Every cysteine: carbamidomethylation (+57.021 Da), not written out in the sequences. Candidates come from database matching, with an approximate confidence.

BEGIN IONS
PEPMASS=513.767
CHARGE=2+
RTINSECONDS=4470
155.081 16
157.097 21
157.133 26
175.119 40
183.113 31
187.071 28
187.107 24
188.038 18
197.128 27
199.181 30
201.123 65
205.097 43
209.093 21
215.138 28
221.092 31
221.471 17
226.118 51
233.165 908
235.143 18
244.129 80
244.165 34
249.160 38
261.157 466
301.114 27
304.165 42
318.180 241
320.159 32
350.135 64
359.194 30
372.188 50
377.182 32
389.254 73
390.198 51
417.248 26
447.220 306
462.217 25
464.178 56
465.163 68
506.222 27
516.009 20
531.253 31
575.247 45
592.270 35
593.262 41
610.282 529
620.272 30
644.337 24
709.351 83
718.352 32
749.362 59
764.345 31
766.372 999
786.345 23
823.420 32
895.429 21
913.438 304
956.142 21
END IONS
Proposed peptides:
1. LFGVYGENK 99%
Calculated mass: 1025.5182 Da
Intensity explained: 82%
Source protein: Molybdopterin molybdenumtransferase (moeA1, O66448)
Protein positions: 283-291
Precursor neutral mass: 1025.519 Da
Order not shown by the fragments: N8-K9
Peak annotations: 157.097: int GV, 187.071: int GE, 205.097: int FG, 221.092: int YG, 233.165: a2, 244.129: y2-NH3, 261.157: b2, 301.114: int GEN, 304.165: int FGV, 318.180: b3, 320.159: int GVY, 350.135: int YGE, 372.188: y3-H2O, 377.182: int GVYG, 389.254: a4, 390.198: y3, 417.248: b4, 447.220: y4, 464.178: int YGEN, 592.270: y5-H2O, 610.282: y5, 709.351: y6, 766.372: b7, 895.429: y8-H2O, 913.438: y8

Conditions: Taxon: Aquifex aeolicus. The sample: strain: VF5; material: cells; medium: SME mineral medium with thiosulfate under H2/CO2; time: late exponential phase; extract: total protein extract (5% SDS), S-Trap digestion. The protein sample was treated with trypsin for digestion. Instrument = Q Exactive; fragmentation = HCD.